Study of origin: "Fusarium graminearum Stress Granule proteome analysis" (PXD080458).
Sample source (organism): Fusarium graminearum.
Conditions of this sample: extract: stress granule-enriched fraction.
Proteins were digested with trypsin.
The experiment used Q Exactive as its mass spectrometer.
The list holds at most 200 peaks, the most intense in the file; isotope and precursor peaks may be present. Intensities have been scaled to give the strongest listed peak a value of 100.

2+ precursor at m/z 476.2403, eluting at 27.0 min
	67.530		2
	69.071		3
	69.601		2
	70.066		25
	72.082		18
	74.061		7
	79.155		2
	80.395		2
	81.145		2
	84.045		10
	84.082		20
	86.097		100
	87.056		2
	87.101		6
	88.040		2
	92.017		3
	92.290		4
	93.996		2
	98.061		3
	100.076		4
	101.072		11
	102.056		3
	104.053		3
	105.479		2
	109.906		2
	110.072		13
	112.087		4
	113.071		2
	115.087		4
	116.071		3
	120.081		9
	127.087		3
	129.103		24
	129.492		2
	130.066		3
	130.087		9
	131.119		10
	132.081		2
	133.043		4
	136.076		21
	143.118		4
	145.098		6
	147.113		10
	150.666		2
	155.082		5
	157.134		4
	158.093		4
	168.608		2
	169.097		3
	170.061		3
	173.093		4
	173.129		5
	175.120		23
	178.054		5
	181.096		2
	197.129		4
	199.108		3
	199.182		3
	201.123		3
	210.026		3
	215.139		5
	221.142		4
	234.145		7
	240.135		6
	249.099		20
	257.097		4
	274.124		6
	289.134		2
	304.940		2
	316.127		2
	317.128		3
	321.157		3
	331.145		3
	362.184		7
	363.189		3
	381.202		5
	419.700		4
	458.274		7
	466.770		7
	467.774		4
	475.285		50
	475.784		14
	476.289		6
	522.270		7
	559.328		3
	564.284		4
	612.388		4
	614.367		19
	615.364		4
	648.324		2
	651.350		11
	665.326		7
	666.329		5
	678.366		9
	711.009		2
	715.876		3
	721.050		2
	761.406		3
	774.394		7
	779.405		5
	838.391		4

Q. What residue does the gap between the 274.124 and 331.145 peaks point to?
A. They sit 57.021 apart, and that matches glycine (G) (residue mass 57.021).

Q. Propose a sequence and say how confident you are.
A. IC(+57.02)GVSIM(+15.99)R 95%

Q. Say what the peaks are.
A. 72.08 immonium V, 86.10 immonium L/I, 87.10 immonium L/I M+1, 104.05 immonium M, 112.09 immonium R-NH3, 133.04 immonium C(cam), 158.09 y1-NH3, 175.12 y1, 274.12 b2, 317.13 int C(+57.02)GV, 331.15 b3, 419.70 y7²⁺, 458.27 y4-CH4SO, 522.27 y4, 614.37 y6-CH4SO, 678.37 y6, 774.39 y7-CH4SO, 838.39 y7

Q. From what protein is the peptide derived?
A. uracil phosphoribosyltransferase (FUG_LOCUS343227, A0A2H3HQA5, Gibberella zeae), residues 106 to 113.

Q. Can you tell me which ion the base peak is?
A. That's immonium L/I at m/z 86.097, in other words the immonium ion of leucine or isoleucine.